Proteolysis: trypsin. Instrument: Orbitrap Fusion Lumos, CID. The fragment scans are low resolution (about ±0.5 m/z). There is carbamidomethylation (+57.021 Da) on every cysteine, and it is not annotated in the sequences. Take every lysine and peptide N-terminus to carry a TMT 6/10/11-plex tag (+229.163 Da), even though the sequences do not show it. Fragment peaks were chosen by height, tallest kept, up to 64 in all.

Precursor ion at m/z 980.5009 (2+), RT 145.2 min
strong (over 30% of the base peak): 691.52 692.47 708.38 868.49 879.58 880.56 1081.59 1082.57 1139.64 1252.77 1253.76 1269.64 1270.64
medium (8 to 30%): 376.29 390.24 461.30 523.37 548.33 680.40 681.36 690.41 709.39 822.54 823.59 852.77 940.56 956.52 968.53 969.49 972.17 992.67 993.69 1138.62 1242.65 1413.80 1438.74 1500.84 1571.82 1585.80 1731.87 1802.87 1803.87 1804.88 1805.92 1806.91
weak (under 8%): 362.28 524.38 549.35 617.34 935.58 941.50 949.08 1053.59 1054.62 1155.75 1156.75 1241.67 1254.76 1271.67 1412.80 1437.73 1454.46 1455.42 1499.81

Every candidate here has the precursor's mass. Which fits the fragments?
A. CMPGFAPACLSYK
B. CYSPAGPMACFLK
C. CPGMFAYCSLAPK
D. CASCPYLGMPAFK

D, peptide CASCPYLGMPAFK. Matches among the b and y ions: 4 for A, 3 for B, 5 for C and 19 for D.

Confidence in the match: very high, 99%
Peak identities: {"691.52": "y4", "692.47": "y4 M+1", "879.58": "y6", "708.38": "b4", "1269.64": "b9", "1252.77": "y9", "1081.59": "b7", "1138.62": "b8", "680.40": "a4", "709.39": "b4 M+1", "523.37": "y2", "376.29": "y1", "548.33": "b3", "390.24": "b1", "822.54": "y5", "968.53": "b6", "461.30": "b2", "690.41": "b4-H2O", "992.67": "y7", "1053.59": "a7", "1241.67": "a9", "524.38": "y2 M+1", "362.28": "a1", "1499.81": "y11", "1412.80": "y10", "549.35": "b3 M+1", "1437.73": "b11", "1155.75": "y8"}